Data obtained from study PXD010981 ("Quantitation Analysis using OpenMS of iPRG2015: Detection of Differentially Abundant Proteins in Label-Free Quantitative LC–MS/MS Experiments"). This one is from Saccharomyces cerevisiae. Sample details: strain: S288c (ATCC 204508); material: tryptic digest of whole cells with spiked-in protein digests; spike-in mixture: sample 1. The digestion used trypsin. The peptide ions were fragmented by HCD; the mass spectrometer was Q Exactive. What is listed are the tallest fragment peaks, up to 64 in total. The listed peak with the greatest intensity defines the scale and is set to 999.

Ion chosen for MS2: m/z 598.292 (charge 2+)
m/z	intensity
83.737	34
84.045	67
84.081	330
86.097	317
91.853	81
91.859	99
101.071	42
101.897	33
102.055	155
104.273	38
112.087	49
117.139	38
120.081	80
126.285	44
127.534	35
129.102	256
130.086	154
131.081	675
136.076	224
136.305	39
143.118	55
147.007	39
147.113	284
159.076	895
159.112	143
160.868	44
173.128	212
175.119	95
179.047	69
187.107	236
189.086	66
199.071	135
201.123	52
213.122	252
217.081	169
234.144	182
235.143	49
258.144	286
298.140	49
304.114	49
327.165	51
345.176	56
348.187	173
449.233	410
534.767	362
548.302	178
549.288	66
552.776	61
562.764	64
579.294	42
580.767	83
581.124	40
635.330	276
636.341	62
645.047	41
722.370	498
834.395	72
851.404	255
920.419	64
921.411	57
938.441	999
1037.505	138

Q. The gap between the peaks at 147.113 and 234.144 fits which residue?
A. Subtraction gives 87.031, which matches the residue mass of serine (S) (87.032).

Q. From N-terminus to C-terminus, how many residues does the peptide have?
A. Length: 12 residues.

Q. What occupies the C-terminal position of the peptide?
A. It is lysine (K).

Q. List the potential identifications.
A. SAVSESSVTNSK
Certainty: 99%

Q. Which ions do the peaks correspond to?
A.
y1	147.113
y2	234.144
y3	348.187
y4	449.233
y5	548.302
y6	635.330
y7	722.370
y8	851.404
y9	938.441
y10	1037.505
b2	159.076
b3	258.144
b4	345.176
y1-H2O	129.102
y1-NH3	130.086
y9-NH3	921.411
b4-H2O	327.165
a2	131.081
internal VS-CO	159.112
internal VT-CO	173.128
internal VS	187.107
internal SE-CO	189.086
internal SE-H2O	199.071
internal VT	201.123
internal SE	217.081
internal SES	304.114
immonium E-H2O	84.045
immonium K-NH3	84.081
immonium E	102.055

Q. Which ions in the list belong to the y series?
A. y1, y2, y3, y4, y5, y6, y7, y8, y9 and y10.

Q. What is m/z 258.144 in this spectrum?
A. Peak m/z 258.144 -> b3: the first 3 residues (SAV), charge 1+.